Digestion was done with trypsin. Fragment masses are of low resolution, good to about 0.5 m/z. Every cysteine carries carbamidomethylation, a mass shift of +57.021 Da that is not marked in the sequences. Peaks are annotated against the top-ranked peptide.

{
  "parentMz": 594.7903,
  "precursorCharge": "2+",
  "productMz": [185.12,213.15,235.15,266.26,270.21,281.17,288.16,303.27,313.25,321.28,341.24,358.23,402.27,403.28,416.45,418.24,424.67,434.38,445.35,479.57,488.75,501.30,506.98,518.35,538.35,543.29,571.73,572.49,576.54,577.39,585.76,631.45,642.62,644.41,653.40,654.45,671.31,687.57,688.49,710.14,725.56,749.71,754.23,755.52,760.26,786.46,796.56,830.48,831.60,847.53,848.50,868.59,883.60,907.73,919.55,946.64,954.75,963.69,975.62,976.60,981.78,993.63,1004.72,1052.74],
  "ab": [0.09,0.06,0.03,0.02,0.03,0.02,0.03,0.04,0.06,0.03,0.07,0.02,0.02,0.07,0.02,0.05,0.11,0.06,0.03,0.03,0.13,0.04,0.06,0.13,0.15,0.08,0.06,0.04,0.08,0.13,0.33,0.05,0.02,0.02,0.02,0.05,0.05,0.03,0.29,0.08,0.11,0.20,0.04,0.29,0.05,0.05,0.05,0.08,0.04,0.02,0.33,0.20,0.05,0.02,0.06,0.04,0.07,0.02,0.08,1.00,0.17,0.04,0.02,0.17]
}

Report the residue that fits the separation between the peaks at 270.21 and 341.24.
Peak-to-peak difference 71.03; matches alanine (A), residue mass 71.04.

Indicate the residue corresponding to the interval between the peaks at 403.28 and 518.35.
The residue mass of aspartate (D) is 115.03, which matches the gap of 115.07.

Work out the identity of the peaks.
403.28 = y3 +SMR[+10.0083], 518.35 = y4 +D, 631.45 = y5 +L, 688.49 = y6 +G, 848.50 = y7 +C, 424.67 = y7++, 919.55 = y8 +A, 976.60 = y9 +G, 488.75 = y9++, 538.35 = y10++ +V, 213.15 = b2 +LV, 270.21 = b3 +G, 341.24 = b4 +A, 786.46 = b8, 830.48 = y7-H2O, 653.40 = b7-H2O, 313.25 = a4, 185.12 = y1 or a2, 585.76 = precursor-H2O++, 831.60 = y7-H2O isotope

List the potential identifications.
LVGACGLDSMR[+10.0083] (confidence 99%)

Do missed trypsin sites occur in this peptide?
No, none.